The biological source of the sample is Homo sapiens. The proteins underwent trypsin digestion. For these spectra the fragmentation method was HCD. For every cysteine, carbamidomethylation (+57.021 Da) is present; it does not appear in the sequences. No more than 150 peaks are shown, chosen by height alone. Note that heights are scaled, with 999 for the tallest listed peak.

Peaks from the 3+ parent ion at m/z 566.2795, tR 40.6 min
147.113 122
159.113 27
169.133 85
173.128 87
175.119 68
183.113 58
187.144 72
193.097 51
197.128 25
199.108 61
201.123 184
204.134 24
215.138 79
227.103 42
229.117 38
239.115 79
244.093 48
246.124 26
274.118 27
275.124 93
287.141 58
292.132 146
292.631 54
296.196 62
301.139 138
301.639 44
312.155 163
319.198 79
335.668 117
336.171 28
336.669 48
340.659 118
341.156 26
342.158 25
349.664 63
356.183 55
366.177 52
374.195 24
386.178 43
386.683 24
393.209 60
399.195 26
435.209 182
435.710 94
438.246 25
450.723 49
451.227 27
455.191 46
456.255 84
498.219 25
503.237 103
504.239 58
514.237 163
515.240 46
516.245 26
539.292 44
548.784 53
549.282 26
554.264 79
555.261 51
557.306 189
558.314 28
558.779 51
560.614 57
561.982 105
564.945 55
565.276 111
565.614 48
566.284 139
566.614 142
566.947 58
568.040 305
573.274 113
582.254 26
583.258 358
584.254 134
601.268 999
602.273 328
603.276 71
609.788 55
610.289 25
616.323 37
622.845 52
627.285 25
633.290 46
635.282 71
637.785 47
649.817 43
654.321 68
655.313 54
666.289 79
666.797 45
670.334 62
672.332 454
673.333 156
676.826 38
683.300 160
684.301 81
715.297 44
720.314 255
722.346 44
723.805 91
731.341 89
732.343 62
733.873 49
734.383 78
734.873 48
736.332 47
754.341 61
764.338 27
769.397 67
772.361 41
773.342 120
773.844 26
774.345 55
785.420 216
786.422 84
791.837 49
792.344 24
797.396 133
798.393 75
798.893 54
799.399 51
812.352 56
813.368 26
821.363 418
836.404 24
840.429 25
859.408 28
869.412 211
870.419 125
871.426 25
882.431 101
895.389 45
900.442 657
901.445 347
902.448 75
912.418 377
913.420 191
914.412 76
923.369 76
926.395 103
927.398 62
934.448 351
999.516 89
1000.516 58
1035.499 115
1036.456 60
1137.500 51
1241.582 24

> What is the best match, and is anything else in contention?
(+43.01)-GERQSPVDIDTHTAK (99%)

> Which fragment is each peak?
147.113 y1, 169.133 int PV-CO, 197.128 int PV, 201.123 y2-NH3, 229.117 int DI, 239.115 int TH, 292.132 b5-H2O²⁺, 292.631 b5-H2O²⁺ iso1, 301.139 b5²⁺, 301.639 b5²⁺ iso1, 312.155 int PVD, 319.198 y3, 340.659 b6-H2O²⁺, 341.156 b6-NH3²⁺, 349.664 b6²⁺, 386.178 b3, 393.209 y7²⁺, 399.195 b7²⁺, 438.246 y4-H2O, 450.723 y8²⁺, 451.227 y8²⁺ iso1, 455.191 int DTHT, 456.255 y4, 514.237 b4, 515.240 b4 iso1, 516.245 b4 iso2, 539.292 y5-H2O, 548.784 y10²⁺, 549.282 y10²⁺ iso1, 557.306 y5, 558.314 y5 iso1, 560.614 precursor-NH3³⁺, 566.284 precursor³⁺, 566.614 precursor³⁺ iso1, 566.947 precursor³⁺ iso2, 573.274 a5, 583.258 b5-H2O, 601.268 b5, 602.273 b5 iso1, 603.276 b5 iso2, 654.321 y6-H2O, 655.313 y6-NH3, 672.332 y6, 673.333 y6 iso1, 731.341 b13-H2O²⁺, 734.383 y13²⁺, 769.397 a7, 785.420 y7, 786.422 y7 iso1, 797.396 b7, 798.393 b7 iso1, 799.399 b7 iso2, 882.431 y8-H2O, 895.389 b8-NH3, 900.442 y8, 901.445 y8 iso1, 902.448 y8 iso2, 912.418 b8, 913.420 b8 iso1, 999.516 y9, 1000.516 y9 iso1, 1241.582 b11